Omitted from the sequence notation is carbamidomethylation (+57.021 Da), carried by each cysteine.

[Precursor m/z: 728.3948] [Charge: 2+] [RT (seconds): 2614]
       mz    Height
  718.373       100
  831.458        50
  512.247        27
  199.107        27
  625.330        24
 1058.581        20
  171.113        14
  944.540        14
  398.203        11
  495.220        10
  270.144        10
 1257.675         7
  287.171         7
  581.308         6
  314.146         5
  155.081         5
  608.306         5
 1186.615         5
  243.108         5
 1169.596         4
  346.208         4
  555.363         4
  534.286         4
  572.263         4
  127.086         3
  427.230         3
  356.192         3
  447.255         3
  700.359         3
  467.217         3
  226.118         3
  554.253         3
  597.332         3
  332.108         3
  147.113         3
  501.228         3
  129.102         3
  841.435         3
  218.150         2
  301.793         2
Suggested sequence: [Delta:H(2)C(2)]-TAAQNIIPSSTGAAK
Confidence: 80%
Other possibilities: none close
Identified fragments:
m/z 129.102: y1-H2O
m/z 147.113: y1
m/z 171.113: a2
m/z 199.107: b2
m/z 218.150: y2
m/z 243.108: QN internal
m/z 270.144: b3
m/z 314.146: AQN internal
m/z 346.208: y4
m/z 356.192: QNI internal
m/z 398.203: b4
m/z 427.230: AQNI internal
m/z 447.255: y5
m/z 495.220: b5-NH3
m/z 501.228: PSSTGA internal
m/z 512.247: b5
m/z 534.286: y6
m/z 597.332: a6
m/z 608.306: b6-NH3
m/z 625.330: b6
m/z 700.359: y8-H2O
m/z 718.373: y8
m/z 831.458: y9
m/z 944.540: y10
m/z 1058.581: y11
m/z 1257.675: y13

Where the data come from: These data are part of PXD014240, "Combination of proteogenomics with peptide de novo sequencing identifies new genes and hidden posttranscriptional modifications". Material from Sordaria macrospora was analysed. Conditions of this sample: strain: R19027 (wild type); genotype: wild type; genome: PRJNA391581; material: mycelium; time: 7 days; medium: BMM liquid medium; method: trypsin digestion, pH 8. Peptides were produced with trypsin as the protease.